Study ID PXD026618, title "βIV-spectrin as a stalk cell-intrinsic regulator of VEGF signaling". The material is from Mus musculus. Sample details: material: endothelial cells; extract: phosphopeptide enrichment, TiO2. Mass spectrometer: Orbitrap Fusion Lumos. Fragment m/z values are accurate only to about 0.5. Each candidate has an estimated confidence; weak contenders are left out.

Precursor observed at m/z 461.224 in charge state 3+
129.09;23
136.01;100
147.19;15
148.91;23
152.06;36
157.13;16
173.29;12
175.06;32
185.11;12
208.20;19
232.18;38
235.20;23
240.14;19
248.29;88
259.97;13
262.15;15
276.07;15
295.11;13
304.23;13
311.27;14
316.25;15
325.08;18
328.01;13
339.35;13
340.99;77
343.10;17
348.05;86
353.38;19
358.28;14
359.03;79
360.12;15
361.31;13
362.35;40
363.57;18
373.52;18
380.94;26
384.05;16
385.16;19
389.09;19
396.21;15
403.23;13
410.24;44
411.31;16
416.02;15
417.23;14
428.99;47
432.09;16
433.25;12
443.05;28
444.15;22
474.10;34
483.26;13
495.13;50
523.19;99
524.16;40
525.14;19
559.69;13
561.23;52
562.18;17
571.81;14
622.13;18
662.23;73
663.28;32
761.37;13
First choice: RS(ph)PSIVTSNQGR
Confidence: 80%
Runners-up: RSPS(ph)IVTSNQGR (confidence 20%)
Localization is not certain.
Species: Mus musculus
Fragment annotation under the best match: 129.09 (a1); 175.06 (y1); 232.18 (y2); 262.15 (b5-H3PO4^2); 311.27 (b5^2); 343.10 (y3-NH3); 360.12 (y3); 362.35 (b7-H3PO4^2); 410.24 (b4-H3PO4); 428.99 (precursor-H3PO4^3); 474.10 (y4); 523.19 (b5-H3PO4); 524.16 (b5-H3PO4 iso1); 561.23 (y5); 562.18 (y5 iso1); 662.23 (y6); 663.28 (y6 iso1); 761.37 (y7)